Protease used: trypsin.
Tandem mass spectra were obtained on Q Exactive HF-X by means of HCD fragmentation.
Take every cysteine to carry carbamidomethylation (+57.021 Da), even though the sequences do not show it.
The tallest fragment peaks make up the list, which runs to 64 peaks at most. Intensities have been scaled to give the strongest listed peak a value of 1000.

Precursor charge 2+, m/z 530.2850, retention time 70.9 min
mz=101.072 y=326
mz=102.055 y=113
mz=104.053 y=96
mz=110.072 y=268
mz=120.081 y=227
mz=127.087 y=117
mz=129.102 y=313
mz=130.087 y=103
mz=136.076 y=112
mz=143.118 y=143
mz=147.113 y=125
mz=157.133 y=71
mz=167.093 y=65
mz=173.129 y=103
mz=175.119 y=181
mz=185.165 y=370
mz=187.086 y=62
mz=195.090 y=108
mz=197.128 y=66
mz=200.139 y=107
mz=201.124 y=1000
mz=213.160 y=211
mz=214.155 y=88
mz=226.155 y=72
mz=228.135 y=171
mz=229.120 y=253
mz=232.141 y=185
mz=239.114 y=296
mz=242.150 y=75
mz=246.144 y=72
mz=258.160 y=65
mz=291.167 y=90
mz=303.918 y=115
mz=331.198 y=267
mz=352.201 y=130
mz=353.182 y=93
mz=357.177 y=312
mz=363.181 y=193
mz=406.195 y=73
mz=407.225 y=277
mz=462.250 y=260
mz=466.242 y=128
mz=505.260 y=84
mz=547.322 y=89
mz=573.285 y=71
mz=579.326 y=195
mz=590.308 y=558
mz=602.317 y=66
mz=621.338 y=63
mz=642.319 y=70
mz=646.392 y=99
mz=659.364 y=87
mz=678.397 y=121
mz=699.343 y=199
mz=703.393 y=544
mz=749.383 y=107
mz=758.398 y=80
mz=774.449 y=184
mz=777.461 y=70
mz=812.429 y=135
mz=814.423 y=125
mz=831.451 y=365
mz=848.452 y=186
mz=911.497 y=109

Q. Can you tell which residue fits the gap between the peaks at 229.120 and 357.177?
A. The residue mass of glutamine (Q) is 128.059, which matches the gap of 128.057.

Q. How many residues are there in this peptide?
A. Length: 9 residues.

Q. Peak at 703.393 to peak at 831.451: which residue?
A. The residue mass of glutamine (Q) is 128.059, which matches the gap of 128.058.

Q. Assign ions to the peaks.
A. 175.119 -> y1; 232.141 -> y2; 363.181 -> y3; 462.250 -> y4; 590.308 -> y5; 703.393 -> y6; 352.201 -> y6 2+; 831.451 -> y7; 229.120 -> b2; 357.177 -> b3; 573.285 -> y5-NH3; 814.423 -> y7-NH3; 201.124 -> a2; 101.072 -> Q immonium; 104.053 -> M immonium

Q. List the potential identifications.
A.
1. DIQIQVMGR (99%)

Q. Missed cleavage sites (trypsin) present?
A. No missed sites.

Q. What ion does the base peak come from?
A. m/z 201.124 is due to a2, that is, the first 2 residues (DI), charge 1+, minus CO.

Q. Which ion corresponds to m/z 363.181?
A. At m/z 363.181 the ion is y3, which denotes the last 3 residues (MGR), charge 1+.

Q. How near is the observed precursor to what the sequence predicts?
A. The error is +1.1 ppm relative to the theoretical m/z of 530.2844.